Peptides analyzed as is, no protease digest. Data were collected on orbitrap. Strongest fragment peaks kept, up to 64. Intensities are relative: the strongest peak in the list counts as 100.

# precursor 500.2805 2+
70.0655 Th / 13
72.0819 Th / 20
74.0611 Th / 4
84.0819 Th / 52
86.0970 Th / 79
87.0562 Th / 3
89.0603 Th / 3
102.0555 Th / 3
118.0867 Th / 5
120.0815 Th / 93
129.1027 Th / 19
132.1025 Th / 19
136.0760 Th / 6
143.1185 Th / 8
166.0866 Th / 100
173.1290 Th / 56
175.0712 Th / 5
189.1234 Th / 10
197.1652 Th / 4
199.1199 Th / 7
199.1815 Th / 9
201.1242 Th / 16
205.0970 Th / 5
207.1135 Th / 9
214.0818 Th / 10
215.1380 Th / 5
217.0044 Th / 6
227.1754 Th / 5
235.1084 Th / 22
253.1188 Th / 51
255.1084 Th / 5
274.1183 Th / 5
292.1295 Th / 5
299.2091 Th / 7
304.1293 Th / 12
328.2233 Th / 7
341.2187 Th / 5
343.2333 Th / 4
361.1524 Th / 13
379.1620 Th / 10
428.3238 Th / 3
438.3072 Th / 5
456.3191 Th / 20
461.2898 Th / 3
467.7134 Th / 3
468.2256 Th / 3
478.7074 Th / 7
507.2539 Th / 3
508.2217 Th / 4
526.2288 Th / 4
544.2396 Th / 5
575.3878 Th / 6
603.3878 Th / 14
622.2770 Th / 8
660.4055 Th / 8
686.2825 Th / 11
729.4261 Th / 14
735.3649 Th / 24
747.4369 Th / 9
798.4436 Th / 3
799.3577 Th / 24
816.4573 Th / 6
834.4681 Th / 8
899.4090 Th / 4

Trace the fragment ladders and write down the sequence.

The uncharged mass of the precursor at m/z 500.2805 (2+) is 998.546 Da.

y ions read from the C-terminal end; the starting point is water plus a proton (19.018):
y1 166.0866: +147.0688 = F
y2 253.1188: +87.0322 = S
y 544.2396: +291.1208 = a mass that would fit Q + Y
Going from the last y ion to the whole peptide (MH+): 455.31 = an unassigned stretch

b ladder, read from the N-terminal end, beginning with a proton (1.007):
b 343.2333: +342.2260 = an unassigned stretch
b 456.3191: +113.0858 = L/I
b 603.3878: +147.0687 = F
b 660.4055: +57.0177 = G
b 747.4369: +87.0314 = S
b 834.4681: +87.0312 = S
From the last b ion to the whole peptide (MH+ - H2O): 147.08 = F

The steps fix (342.2260 Da)LFGSSF, where a mass stands for residues that they leave open. L stands for leucine or isoleucine, which have the same mass.

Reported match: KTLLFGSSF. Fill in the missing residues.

KTL weighs 342.227, for the gap of 342.2260.
Peptide mass: 998.544 Da (calculated).

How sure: almost certain, 99%
Peak identities: 74.0611 (imm(T)), 84.0819 (imm(K-NH3)), 86.0970 (imm(L/I)), 120.0815 (imm(F)), 166.0866 (y1+), 175.0712 (int SS), 199.1815 (int LL-CO), 205.0970 (int FG), 215.1380 (int TL), 227.1754 (int LL), 235.1084 (y2-H2O+), 253.1188 (y2+), 274.1183 (int FGS-H2O), 292.1295 (int FGS), 328.2233 (int TLL), 343.2333 (b3+), 379.1620 (y4-H2O+), 428.3238 (a4+), 438.3072 (b4-H2O+), 456.3191 (b4+), 526.2288 (y5-H2O+), 544.2396 (y5+), 575.3878 (a5+), 603.3878 (b5+), 660.4055 (b6+), 729.4261 (b7-H2O+), 747.4369 (b7+), 816.4573 (b8-H2O+), 834.4681 (b8+)